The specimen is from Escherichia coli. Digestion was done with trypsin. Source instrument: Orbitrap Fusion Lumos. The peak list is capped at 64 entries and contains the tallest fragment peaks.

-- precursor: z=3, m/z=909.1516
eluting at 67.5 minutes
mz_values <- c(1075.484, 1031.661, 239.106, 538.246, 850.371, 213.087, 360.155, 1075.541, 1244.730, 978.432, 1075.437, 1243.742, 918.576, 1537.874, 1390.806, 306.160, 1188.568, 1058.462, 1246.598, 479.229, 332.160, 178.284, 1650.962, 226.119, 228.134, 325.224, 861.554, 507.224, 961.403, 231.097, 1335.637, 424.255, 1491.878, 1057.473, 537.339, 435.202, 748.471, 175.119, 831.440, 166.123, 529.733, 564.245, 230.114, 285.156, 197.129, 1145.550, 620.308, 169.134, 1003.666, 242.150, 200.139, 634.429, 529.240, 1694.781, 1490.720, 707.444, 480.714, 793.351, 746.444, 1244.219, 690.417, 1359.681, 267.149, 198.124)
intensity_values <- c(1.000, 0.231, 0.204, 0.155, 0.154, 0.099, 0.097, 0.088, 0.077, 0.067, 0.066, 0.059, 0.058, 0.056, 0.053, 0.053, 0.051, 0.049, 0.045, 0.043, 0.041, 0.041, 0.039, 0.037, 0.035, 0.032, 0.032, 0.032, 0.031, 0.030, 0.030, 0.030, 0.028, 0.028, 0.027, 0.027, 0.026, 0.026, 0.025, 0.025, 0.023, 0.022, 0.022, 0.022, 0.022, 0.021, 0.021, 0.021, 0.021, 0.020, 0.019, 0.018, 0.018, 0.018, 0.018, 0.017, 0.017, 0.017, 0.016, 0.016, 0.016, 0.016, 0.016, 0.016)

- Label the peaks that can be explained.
  y1+ 175.12
y2+ 306.16
y3+ 435.20
y4+ 564.25
y6+ 793.35
y7+ 850.37
y8+ 978.43
y9+ 1075.48
y9++ 538.25
y10+ 1188.57
y11+ 1335.64
y14+ 1694.78
b3+ 325.22
b6+ 634.43
b7+ 748.47
b8+ 861.55
b9+ 918.58
b10+ 1031.66
b12+ 1243.74
b13+ 1390.81
b14+ 1537.87
b15+ 1650.96
y8-NH3+ 961.40
y8-H2O++ 480.71
y9-H2O+ 1057.47
y9-NH3+ 1058.46
y9-H2O++ 529.24
y9-NH3++ 529.73
a10+ 1003.67
internal PV-CO 169.13
internal PV 197.13
internal PQ-CO 198.12
internal LN-CO 200.14
internal PD 213.09
internal PQ 226.12
internal LN 228.13
internal TQ 230.11
internal NIG 285.16
internal PDF 360.16
internal PVLN 424.26
internal PDFF 507.22
internal PVLNI 537.34
internal PDFFI 620.31

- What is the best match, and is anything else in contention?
  1) KPVPVLNIGLPDFFIPQGTQEEMR, probability 99%

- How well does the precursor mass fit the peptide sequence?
  The error is +0.8 ppm relative to the theoretical m/z of 909.1509.